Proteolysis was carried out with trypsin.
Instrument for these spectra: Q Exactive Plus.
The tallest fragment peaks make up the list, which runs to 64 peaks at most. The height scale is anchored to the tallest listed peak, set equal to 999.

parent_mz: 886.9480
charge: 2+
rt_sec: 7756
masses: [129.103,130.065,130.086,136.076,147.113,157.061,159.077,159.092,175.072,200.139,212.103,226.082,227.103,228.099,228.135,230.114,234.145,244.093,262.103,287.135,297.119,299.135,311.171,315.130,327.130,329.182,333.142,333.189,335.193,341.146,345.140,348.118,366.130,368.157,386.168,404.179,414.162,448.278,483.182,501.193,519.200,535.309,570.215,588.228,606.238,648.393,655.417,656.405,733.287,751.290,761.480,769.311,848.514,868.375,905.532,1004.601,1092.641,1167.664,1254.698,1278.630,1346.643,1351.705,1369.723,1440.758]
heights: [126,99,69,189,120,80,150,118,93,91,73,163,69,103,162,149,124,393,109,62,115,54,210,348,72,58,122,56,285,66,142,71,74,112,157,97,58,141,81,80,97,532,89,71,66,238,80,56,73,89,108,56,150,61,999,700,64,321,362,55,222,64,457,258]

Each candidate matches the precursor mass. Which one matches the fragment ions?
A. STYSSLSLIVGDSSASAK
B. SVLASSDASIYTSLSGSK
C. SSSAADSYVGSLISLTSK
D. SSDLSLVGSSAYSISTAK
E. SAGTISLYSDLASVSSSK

Result: C, SSSAADSYVGSLISLTSK. The counts of b and y ions that match are 1 for A, 2 for B, 21 for C, 2 for D and 3 for E.

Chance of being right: 0.99
Peaks accounted for: y9 905.532, y10 1004.601, y5 535.309, y13 1369.723, b3-18 244.093, y12 1254.698, b4-18 315.130, y11 1167.664, y3 335.193, y14 1440.758, y6 648.393, imm(Y) 136.076, b5-18 386.168, int SA 159.077, y8 848.514, int SAA 230.114, int SAAD 345.140, y4 448.278, y1-18 129.103, y2 234.145, b4 333.142, y1 147.113, b3 262.103, y7 761.480, b6 519.200, b5 404.179, b2 175.072, b8-18 751.290, b6-18 501.193, b2-18 157.061, int DSY 366.130, int SAA-18 212.103, int DSY-18 348.118, b7-18 588.228, y1-17 130.086, b7 606.238, y13-18 1351.705, b9 868.375